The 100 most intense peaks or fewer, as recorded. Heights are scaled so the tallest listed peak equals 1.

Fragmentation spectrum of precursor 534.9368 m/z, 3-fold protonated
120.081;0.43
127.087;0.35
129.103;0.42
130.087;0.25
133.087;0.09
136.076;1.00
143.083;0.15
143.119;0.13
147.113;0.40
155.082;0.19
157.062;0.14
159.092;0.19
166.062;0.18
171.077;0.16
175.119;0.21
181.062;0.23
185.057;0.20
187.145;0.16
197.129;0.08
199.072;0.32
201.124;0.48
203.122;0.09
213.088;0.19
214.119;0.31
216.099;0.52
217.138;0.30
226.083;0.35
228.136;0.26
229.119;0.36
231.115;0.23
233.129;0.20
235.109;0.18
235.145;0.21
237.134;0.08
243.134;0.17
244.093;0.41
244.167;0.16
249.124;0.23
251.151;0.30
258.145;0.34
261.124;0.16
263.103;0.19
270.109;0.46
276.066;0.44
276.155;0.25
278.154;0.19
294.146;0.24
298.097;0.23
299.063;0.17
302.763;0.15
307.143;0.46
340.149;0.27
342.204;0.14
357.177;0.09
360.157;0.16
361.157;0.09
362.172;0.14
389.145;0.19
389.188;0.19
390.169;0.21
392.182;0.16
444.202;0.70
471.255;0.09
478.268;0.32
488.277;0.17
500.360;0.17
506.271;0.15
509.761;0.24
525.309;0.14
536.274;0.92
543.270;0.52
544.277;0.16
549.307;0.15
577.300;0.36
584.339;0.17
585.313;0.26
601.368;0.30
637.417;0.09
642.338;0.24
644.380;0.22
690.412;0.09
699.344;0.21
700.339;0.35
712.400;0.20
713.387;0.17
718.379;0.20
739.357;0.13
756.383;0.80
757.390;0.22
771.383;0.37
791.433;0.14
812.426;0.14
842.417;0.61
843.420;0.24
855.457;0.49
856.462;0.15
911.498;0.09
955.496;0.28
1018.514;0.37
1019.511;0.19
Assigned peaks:
147.113,y1+
307.143,y2+
444.202,y3+
543.270,y4+
642.338,y5+
756.383,y6+
855.457,y7+
1018.514,y8+
509.761,y8++
244.093,b2+
357.177,b3+
129.103,y1-H2O+
130.087,y1-NH3+
739.357,y6-NH3+
226.083,b2-H2O+
340.149,b3-NH3+
216.099,a2+
342.204,internal LDL
392.182,internal DLY
136.076,imm. Y
544.277,y4+ isotope
757.390,y6+ isotope
856.462,y7+ isotope
1019.511,y8+ isotope
Potential peptides:
1. NELDLYVNVVHC[Carbamidomethyl]K (prob. 0.99)
Elemental formula: C70H111N19O22S | Monoisotopic mass: 1601.7872 Da | Mass error: +0.9 ppm | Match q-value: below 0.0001 | Stretches of unproven order: N1-E2, D4-L5
Probable co-eluting peptide: GPDFVMLAADTTHAR, charge 3, m/z 534.60; its peaks: b2+ 155.082, y1+ 175.119, b3+ 270.109, y5+ 585.313, y6+ 700.339, y8+ 842.417, y9+ 955.496

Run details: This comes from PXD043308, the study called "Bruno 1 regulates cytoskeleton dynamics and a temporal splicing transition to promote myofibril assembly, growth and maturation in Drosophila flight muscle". organism=Drosophila melanogaster. Conditions of this sample: material: flight muscle. Protease: trypsin. Mass spectrometer: Q Exactive HF. Fragmentation method: HCD.